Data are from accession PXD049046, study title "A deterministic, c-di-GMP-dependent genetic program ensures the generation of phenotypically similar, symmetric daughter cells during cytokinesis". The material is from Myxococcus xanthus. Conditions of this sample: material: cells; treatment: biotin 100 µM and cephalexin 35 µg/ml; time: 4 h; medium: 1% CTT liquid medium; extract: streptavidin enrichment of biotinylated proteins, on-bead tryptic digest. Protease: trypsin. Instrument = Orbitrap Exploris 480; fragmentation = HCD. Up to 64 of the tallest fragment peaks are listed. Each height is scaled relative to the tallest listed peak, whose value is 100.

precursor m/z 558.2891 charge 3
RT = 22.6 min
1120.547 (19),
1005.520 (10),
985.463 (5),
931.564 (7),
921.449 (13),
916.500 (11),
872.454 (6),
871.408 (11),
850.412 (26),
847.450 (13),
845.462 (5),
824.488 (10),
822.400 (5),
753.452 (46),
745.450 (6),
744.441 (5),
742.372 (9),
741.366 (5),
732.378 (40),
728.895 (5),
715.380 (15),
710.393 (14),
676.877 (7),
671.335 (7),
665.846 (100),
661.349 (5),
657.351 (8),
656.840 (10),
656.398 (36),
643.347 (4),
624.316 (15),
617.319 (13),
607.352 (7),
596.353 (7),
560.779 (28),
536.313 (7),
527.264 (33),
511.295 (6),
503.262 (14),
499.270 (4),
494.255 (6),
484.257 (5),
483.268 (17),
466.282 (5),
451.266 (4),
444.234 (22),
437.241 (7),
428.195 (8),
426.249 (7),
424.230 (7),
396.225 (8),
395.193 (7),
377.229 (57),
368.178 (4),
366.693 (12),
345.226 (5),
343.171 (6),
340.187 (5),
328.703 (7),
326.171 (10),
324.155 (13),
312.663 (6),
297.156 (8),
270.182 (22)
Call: GWVPIDGTHNLGPGPR
Probability: 99%
Other candidates: none
Formula: C75H113N23O21
Matched intensity: 39%
Bond coverage: 10 of 15
Protein: succinate dehydrogenase (sdhB, A0A7Y4ID68)
Organism: Myxococcus xanthus
Precursor neutral mass: 1671.845 Da
Order not fixed by the main ion series: G1-W2, G7-T8, P13-R16
Fragment matches: int(PID) 326.171; y8 2+ 424.230; y4 426.249; y13 3+ 444.234; y5 483.268; y10-H2O 2+ 494.255; y10 2+ 503.262; y11 2+ 560.779; y6 596.353; y12 2+ 617.319; b12 2+ 624.316; y13-H2O 2+ 656.840; y13 2+ 665.846; y7 710.393; y14 2+ 715.380; b15-NH3 2+ 741.366; y8 847.450; y10 1005.520; y11 1120.547
Further peaks fit a co-eluting peptide: VPAQMPPEAPPELVAK [z=3] - b4 396.225; b5 527.264; y6 656.398; y7 753.452; y8 824.488; b8 850.412; b9 921.449